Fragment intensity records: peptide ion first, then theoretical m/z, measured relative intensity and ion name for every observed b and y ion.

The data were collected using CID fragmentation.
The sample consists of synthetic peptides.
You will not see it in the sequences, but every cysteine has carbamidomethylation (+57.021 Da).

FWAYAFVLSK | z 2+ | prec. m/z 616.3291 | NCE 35
234.1448	2	y2
334.1550	39	b2
347.2289	3	y3
405.1921	12	b3
414.2367	1	y7^2
446.2973	4	y4
449.7553	1	y8^2
542.7949	3	y9^2
568.2554	4	b4
593.3657	10	y5
639.2925	4	b5
664.4028	15	y6
786.3610	2	b6
827.4662	30	y7
885.4294	3	b7
898.5033	100	y8
998.5134	4	b8
1084.5826	2	y9
1085.5455	2	b9

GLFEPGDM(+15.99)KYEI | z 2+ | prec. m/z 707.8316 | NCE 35
261.1445	3	y2
318.1812	13	b3
424.2078	1	y3
436.1969	1	y7^2
447.2238	31	b4
484.7233	18	y8^2
496.2313	1	b9^2
544.2766	2	b5
549.2446	3	y9^2
552.3028	3	y4
577.7630	7	b10^2
601.2980	3	b6
622.7788	12	y10^2
642.2843	99	b11^2
679.3209	3	y11^2
699.3382	12	y5
716.3250	1	b7
814.3651	1	y6
863.3604	3	b8
871.3866	4	y7
968.4393	100	y8
991.4553	3	b9
1097.4819	8	y9
1154.5187	16	b10
1244.5504	1	y10
1283.5613	3	b11

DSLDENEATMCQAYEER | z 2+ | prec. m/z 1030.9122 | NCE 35
304.1616	5	y2
316.1503	1	b3
431.1772	3	b4
433.2041	24	y3
560.2198	5	b5
594.2446	1	y9^2
596.2675	36	y4
667.3046	33	y5
674.2628	6	b6
694.2845	1	y11^2
751.3060	2	y12^2
795.3632	28	y6
803.3054	21	b7
815.8272	3	y13^2
873.3407	7	y14^2
874.3425	19	b8
929.8828	10	y15^2
955.3938	100	y7
973.3987	3	y16^2
975.3901	17	b9
1086.4343	66	y8
1106.4307	20	b10
1187.4819	86	y9
1258.5190	63	y10
1266.4613	8	b11
1387.5616	17	y11
1394.5199	10	b12
1465.5570	17	b13
1501.6046	18	y12
1628.6204	19	b14
1630.6472	6	y13
1745.6742	2	y14
1757.6630	9	b15
1858.7582	1	y15
1886.7054	6	b16

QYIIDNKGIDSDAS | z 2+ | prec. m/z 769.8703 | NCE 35
292.1139	16	y3
292.1292	16	b2
379.1460	9	y4
405.2133	38	b3
438.2347	1	b7^2
494.1729	18	y5
511.2253	3	y10^2
518.2973	14	b4
523.2875	3	b9^2
567.7673	7	y11^2
580.8010	5	b10^2
607.2570	9	y6
624.3093	10	y12^2
624.3170	10	b11^2
633.3243	21	b5
664.2784	36	y7
681.8304	60	b12^2
705.8410	5	y13^2
717.3490	100	b13^2
747.3672	10	b6
792.3734	10	y8
875.4622	7	b7
906.4163	77	y9
932.4836	1	b8
1021.4432	96	y10
1045.5676	39	b9
1134.5273	72	y11
1160.5946	20	b10
1247.6113	38	y12
1247.6266	38	b11
1362.6536	2	b12
1410.6747	4	y13

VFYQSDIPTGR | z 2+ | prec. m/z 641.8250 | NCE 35
232.1404	1	y2
247.1441	9	b2
333.1881	2	y3
410.2074	6	b3
430.2408	100	y4
437.2249	1	y8^2
518.7565	34	y9^2
538.2660	9	b4
543.3250	13	y5
592.2908	4	y10^2
625.2980	5	b5
658.3519	14	y6
740.3250	10	b6
745.3839	34	y7
853.4091	54	b7
873.4424	16	y8
950.4618	1	b8
1036.5059	22	y9
1051.5095	2	b9
1108.5310	1	b10
1183.5742	1	y10

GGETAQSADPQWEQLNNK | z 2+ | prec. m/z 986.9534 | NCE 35
345.1405	1	b4
375.1987	5	y3
416.1776	4	b5
488.2827	5	y4
544.2361	5	b6
578.7909	1	y9^2
616.3413	9	y5
631.2682	4	b7
636.3044	1	y10^2
702.3053	7	b8
715.3389	1	y12^2
745.3839	16	y6
779.3682	5	y13^2
814.8868	4	y14^2
817.3323	32	b9
865.4106	4	y15^2
914.3850	2	b10
929.9319	1	y16^2
931.4632	14	y7
958.4427	1	y17^2
1042.4436	9	b11
1059.5217	2	y8
1156.5746	100	y9
1228.5229	12	b12
1271.6014	42	y10
1342.6385	15	y11
1357.5656	11	b13
1429.6707	27	y12
1485.6240	5	b14
1557.7292	5	y13
1598.7081	7	b15
1628.7664	2	y14
1712.7511	2	b16
1729.8140	1	y15
1826.7939	2	b17

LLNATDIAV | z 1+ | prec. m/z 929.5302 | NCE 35
302.2074	1	y3
341.2183	1	b3
412.2554	4	b4
513.3031	4	b5
518.2820	4	y5
589.3192	1	y6
628.3301	26	b6
703.3621	7	y7
741.4141	100	b7
812.4512	100	b8
816.4462	1	y8

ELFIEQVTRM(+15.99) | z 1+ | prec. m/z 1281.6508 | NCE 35
390.2024	1	b3
423.2020	1	y3
503.2864	3	b4
522.2704	1	y4
632.3290	8	b5
650.3290	16	y5
760.3876	4	b6
779.3716	1	y6
859.4560	14	b7
892.4557	2	y7
960.5037	5	b8
1039.5240	4	y8
1116.6047	100	b9
1152.6082	23	y9

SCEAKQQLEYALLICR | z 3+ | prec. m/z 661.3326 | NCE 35
248.0699	2	b2
281.1625	2	y4^2
335.1496	19	y2
352.6552	1	b6^2
373.2231	3	y6^2
377.1125	3	b3
416.6845	6	b7^2
448.1497	68	b4
448.2337	68	y3
454.7548	9	y7^2
473.2266	9	b8^2
519.2761	14	y8^2
537.7479	25	b9^2
561.3177	66	y4
575.8181	20	y9^2
576.2446	19	b5
619.2795	46	b10^2
639.8474	95	y10^2
654.7981	20	b11^2
674.4018	29	y5
703.8766	11	y11^2
711.3401	61	b12^2
745.4389	22	y6
767.8821	100	b13^2
767.9241	100	y12^2
803.4427	15	y13^2
824.4242	42	b14^2
832.3618	18	b7
904.4395	17	b15^2
908.5023	20	y7
945.4459	12	b8
1037.5448	7	y8
1074.4884	8	b9
1150.6289	2	y9
1237.5518	1	b10
1308.5889	1	b11

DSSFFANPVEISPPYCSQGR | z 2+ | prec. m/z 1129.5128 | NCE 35
360.1990	1	y3
437.1667	1	b4
447.2310	2	y4
584.2351	1	b5
607.2617	3	y5
647.2982	1	y11^2
655.2722	4	b6
745.3588	1	y13^2
769.3151	5	b7
770.3250	3	y6
802.3803	2	y14^2
837.8989	1	y15^2
866.3679	1	b8
867.3777	5	y7
911.4330	3	y16^2
964.4305	100	y8
965.4363	62	b9
984.9673	2	y17^2
1028.4833	3	y18^2
1051.4625	80	y9
1071.9993	1	y19^2
1094.4789	10	b10
1164.5466	18	y10
1207.5630	24	b11
1293.5892	18	y11
1294.5950	43	b12
1391.6478	1	b13
1392.6576	2	y12
1489.7104	29	y13
1603.7533	8	y14
1651.7639	1	b15
1674.7904	3	y15
1811.7946	1	b16
1821.8589	1	y16
1898.8265	1	b17
1968.9272	1	y17